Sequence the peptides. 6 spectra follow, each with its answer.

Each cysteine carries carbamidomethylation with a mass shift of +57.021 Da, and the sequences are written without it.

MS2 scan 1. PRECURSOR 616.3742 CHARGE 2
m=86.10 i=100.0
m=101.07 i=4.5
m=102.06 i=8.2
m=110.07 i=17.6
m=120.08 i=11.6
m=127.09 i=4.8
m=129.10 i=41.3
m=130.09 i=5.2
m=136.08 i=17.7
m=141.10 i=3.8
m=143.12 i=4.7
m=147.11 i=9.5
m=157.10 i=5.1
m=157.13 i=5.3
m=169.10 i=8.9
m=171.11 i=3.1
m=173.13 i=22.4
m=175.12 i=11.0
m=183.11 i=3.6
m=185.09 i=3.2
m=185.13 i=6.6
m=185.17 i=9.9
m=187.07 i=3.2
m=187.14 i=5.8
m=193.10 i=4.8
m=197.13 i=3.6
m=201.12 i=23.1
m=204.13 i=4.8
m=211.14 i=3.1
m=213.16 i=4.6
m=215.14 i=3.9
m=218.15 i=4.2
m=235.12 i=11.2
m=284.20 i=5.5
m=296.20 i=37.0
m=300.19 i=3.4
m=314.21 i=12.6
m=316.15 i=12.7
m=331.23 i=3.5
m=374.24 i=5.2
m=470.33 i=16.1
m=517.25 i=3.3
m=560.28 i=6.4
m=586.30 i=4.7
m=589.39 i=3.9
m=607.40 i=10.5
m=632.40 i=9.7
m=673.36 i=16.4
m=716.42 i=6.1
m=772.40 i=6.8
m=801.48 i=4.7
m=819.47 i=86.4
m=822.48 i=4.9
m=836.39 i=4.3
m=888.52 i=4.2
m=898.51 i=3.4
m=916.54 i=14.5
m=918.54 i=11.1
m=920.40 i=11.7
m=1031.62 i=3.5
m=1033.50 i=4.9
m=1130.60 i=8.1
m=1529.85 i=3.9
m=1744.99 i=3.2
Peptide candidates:
- LSIVPDHPLLK	near certain, 99%
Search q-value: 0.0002
Residues whose order the peaks leave open: L1-S2, P5-D6, P8-L10
Explained peaks: 86.10 [imm L/I]; 110.07 [imm H]; 129.10 [y(1)-H2O+]; 130.09 [y(1)-NH3+]; 147.11 [y(1)+]; 173.13 [a(2)+]; 183.11 [b(2)-H2O+]; 185.17 [IV-CO internal]; 197.13 [VP internal]; 201.12 [b(2)+]; 211.14 [PL internal]; 213.16 [IV internal]; 235.12 [HP internal]; 296.20 [b(3)-H2O+]; 300.19 [SIV internal]; 314.21 [b(3)+]; 470.33 [y(4)+]; 560.28 [PDHPL internal]; 607.40 [y(5)+]; 819.47 [y(7)+]; 918.54 [y(8)+]

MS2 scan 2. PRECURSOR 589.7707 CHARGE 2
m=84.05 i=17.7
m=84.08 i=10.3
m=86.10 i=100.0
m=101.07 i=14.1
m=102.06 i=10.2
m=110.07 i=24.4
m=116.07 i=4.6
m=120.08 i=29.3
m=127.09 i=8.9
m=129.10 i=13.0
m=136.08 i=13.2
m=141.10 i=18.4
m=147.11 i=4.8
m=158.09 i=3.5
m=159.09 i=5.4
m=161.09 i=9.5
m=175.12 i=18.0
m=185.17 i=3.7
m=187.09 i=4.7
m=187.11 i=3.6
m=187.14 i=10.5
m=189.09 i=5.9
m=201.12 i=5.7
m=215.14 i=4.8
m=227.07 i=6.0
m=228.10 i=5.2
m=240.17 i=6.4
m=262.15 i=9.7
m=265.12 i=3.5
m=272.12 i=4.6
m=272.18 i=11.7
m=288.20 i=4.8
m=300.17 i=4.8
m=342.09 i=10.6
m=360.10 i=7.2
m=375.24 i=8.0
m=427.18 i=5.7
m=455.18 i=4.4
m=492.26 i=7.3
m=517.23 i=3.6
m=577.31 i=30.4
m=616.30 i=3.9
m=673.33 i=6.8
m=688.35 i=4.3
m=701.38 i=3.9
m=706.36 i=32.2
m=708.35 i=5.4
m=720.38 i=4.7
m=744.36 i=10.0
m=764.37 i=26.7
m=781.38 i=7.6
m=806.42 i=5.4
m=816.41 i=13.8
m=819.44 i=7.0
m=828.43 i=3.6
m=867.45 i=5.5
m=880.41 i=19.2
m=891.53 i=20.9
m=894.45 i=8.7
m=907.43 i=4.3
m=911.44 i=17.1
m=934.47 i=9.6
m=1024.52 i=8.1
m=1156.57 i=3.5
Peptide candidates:
- EDDLEMAISR	near certain, 99%
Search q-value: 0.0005
Residues whose order the peaks leave open: E1-D2, M6-A7
Explained peaks: 84.05 [imm E-H2O]; 86.10 [imm L/I]; 102.06 [a(1)+]; 158.09 [y(1)-NH3+]; 175.12 [y(1)+]; 227.07 [b(2)-H2O+]; 262.15 [y(2)+]; 342.09 [b(3)-H2O+]; 360.10 [b(3)+]; 375.24 [y(3)+]; 455.18 [b(4)-H2O+]; 577.31 [y(5)+]; 688.35 [y(6)-H2O+]; 706.36 [y(6)+]; 819.44 [y(7)+]; 934.47 [y(8)+]

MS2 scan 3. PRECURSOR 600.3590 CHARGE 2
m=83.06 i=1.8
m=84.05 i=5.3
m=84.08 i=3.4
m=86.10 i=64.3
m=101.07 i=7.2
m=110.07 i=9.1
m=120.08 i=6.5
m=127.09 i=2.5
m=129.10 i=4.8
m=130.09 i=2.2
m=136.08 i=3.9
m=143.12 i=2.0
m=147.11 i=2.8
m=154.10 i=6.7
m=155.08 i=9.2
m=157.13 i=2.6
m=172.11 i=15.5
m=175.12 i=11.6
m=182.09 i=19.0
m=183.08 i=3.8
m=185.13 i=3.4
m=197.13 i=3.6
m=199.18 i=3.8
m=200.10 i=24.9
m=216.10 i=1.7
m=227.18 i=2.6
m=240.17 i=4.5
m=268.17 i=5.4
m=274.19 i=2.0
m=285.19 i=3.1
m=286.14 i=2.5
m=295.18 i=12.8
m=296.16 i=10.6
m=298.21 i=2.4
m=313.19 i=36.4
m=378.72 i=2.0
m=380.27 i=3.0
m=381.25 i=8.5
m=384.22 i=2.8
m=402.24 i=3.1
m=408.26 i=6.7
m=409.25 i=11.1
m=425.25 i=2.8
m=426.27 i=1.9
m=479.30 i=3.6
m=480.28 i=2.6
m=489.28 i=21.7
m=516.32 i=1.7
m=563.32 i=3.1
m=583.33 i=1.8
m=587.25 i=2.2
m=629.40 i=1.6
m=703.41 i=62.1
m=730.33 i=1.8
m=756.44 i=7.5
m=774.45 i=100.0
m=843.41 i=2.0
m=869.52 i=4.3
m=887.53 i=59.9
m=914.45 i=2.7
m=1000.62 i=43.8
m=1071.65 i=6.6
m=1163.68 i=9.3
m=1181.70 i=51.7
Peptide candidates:
- QALLATISQVR	near certain, 99%
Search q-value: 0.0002
Residues whose order the peaks leave open: T6-I7
Explained peaks: 84.05 [imm Q-NH3]; 86.10 [imm L/I]; 101.07 [a(1)+]; 157.13 [AL-CO internal]; 172.11 [a(2)+]; 175.12 [y(1)+]; 182.09 [b(2)-H2O+]; 183.08 [b(2)-NH3+]; 185.13 [AL internal]; 199.18 [LL-CO internal]; 200.10 [b(2)+]; 216.10 [SQ internal]; 227.18 [LL internal]; 274.19 [y(2)+]; 285.19 [a(3)+]; 295.18 [b(3)-H2O+]; 296.16 [b(3)-NH3+]; 298.21 [ALL internal]; 313.19 [b(3)+]; 378.72 [y(7)-H2O++]; 402.24 [y(3)+]; 408.26 [b(4)-H2O+]; 409.25 [b(4)-NH3+]; 426.27 [b(4)+]; 479.30 [b(5)-H2O+]; 480.28 [b(5)-NH3+]; 489.28 [y(4)+]; 703.41 [y(6)+]; 756.44 [y(7)-H2O+]; 774.45 [y(7)+]; 869.52 [y(8)-H2O+]; 887.53 [y(8)+]; 1000.62 [y(9)+]; 1071.65 [y(10)+]

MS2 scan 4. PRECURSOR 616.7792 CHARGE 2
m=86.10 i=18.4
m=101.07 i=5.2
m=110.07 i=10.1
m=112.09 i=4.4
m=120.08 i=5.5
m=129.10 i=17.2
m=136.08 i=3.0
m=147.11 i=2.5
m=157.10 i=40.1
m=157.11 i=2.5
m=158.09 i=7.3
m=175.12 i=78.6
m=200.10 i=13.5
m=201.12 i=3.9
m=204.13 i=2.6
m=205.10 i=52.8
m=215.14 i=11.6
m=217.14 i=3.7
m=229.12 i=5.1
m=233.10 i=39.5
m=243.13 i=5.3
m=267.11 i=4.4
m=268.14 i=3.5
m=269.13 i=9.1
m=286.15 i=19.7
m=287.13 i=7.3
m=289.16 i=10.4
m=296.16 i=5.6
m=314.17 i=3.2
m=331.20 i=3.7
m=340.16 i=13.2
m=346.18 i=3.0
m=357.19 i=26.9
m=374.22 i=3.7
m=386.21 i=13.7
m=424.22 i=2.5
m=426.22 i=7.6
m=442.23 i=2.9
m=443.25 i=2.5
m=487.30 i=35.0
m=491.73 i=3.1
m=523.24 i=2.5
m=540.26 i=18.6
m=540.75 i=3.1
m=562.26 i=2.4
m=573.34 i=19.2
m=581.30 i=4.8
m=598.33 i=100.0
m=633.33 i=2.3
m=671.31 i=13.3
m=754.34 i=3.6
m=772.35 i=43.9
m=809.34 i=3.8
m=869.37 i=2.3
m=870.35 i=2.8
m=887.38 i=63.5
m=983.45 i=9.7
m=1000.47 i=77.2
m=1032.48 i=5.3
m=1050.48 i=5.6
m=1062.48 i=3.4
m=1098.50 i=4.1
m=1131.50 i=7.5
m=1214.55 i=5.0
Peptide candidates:
- TMLDTMNHGGR	near certain, 99%
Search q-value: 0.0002
Residues whose order the peaks leave open: none
Explained peaks: 86.10 [imm L/I]; 110.07 [imm H]; 112.09 [imm R-NH3]; 157.11 [y(1)-H2O+]; 158.09 [y(1)-NH3+]; 175.12 [y(1)+]; 201.12 [LD-CO internal]; 205.10 [a(2)+]; 229.12 [LD internal]; 233.10 [b(2)+]; 289.16 [y(3)+]; 346.18 [b(3)+]; 426.22 [y(4)+]; 491.73 [y(9)-H2O++]; 523.24 [y(5)-NH3+]; 540.26 [y(5)+]; 562.26 [b(5)+]; 671.31 [y(6)+]; 754.34 [y(7)-H2O+]; 772.35 [y(7)+]; 869.37 [y(8)-H2O+]; 870.35 [y(8)-NH3+]; 887.38 [y(8)+]; 983.45 [y(9)-NH3+]; 1000.47 [y(9)+]; 1131.50 [y(10)+]

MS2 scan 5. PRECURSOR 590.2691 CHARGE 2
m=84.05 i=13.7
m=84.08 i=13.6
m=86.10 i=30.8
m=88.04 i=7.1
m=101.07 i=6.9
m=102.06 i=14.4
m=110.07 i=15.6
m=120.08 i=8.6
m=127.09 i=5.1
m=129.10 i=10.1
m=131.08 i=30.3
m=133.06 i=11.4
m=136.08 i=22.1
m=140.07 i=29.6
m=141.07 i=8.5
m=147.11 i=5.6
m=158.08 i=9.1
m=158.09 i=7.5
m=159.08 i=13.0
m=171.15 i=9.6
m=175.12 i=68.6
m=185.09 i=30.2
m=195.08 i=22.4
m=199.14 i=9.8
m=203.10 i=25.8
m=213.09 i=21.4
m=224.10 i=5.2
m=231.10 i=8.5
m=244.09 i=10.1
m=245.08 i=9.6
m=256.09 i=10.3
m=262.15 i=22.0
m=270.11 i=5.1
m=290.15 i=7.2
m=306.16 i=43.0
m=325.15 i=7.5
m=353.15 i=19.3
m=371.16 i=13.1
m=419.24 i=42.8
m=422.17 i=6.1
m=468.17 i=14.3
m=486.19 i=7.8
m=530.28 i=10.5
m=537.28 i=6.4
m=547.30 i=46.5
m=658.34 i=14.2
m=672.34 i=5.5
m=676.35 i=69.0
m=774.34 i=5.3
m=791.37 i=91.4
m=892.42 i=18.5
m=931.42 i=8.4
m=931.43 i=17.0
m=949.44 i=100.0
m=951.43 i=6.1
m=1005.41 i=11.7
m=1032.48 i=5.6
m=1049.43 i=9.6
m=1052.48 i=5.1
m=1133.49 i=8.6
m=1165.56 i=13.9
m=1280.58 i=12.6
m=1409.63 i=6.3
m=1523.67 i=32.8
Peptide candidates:
- ETGTDEQLMR	near certain, 99%
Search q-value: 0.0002
Residues whose order the peaks leave open: E1-T2
Explained peaks: 84.05 [imm E-H2O]; 86.10 [imm L/I]; 88.04 [imm D]; 101.07 [imm Q]; 102.06 [a(1)+]; 131.08 [TG-CO internal]; 141.07 [TG-H2O internal]; 158.09 [y(1)-NH3+]; 159.08 [TG internal]; 175.12 [y(1)+]; 203.10 [a(2)+]; 213.09 [b(2)-H2O+]; 231.10 [b(2)+]; 245.08 [DE internal]; 270.11 [b(3)-H2O+]; 306.16 [y(2)+]; 371.16 [b(4)-H2O+]; 419.24 [y(3)+]; 486.19 [b(5)-H2O+]; 530.28 [y(4)-NH3+]; 547.30 [y(4)+]; 658.34 [y(5)-H2O+]; 676.35 [y(5)+]; 774.34 [y(6)-NH3+]; 791.37 [y(6)+]; 892.42 [y(7)+]; 931.43 [y(8)-H2O+]; 949.44 [y(8)+]; 1032.48 [y(9)-H2O+]

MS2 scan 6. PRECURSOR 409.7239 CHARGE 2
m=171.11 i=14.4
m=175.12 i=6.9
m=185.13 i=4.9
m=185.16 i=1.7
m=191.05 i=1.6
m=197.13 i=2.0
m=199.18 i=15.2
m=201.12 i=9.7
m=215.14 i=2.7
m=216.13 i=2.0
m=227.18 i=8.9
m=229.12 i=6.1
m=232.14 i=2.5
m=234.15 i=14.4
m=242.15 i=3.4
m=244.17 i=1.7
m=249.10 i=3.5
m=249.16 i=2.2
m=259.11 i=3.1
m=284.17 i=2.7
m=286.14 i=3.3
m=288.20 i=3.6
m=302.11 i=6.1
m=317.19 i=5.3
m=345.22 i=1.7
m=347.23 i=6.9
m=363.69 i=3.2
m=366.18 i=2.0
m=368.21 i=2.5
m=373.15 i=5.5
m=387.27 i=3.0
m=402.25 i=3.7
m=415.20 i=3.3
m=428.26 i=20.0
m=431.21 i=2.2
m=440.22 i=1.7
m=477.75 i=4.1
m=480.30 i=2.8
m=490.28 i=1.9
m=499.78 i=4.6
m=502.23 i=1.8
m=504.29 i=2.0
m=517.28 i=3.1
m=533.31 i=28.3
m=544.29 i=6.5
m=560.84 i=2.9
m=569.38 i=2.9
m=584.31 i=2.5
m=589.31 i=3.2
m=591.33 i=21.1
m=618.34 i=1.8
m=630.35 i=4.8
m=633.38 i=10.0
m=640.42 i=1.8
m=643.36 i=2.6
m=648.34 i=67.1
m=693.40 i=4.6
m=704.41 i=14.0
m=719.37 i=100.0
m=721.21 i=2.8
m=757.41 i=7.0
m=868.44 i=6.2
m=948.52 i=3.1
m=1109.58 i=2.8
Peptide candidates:
- VADWLSK	near certain, 98%
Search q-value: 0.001
Residues whose order the peaks leave open: S6-K7
Explained peaks: 171.11 [b(2)+]; 201.12 [LS internal]; 216.13 [y(2)-H2O+]; 234.15 [y(2)+]; 286.14 [b(3)+]; 302.11 [DW internal]; 347.23 [y(3)+]; 373.15 [ADW internal]; 415.20 [DWL internal]; 502.23 [DWLS internal]; 533.31 [y(4)+]; 648.34 [y(5)+]; 719.37 [y(6)+]

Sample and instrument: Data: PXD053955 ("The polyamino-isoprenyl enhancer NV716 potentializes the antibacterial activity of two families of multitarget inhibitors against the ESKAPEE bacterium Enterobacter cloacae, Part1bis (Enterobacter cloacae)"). Material from Enterobacter cloacae was analysed. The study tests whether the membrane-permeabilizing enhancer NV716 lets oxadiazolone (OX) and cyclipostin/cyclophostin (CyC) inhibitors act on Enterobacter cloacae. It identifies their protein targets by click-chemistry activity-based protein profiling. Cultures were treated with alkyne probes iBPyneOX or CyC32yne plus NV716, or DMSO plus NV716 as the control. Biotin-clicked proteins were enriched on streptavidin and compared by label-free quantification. The protein sample was treated with trypsin for digestion. Instrument used: Q Exactive Plus. Fragment m/z values are singly charged equivalents where a charge could be assigned, and as recorded otherwise.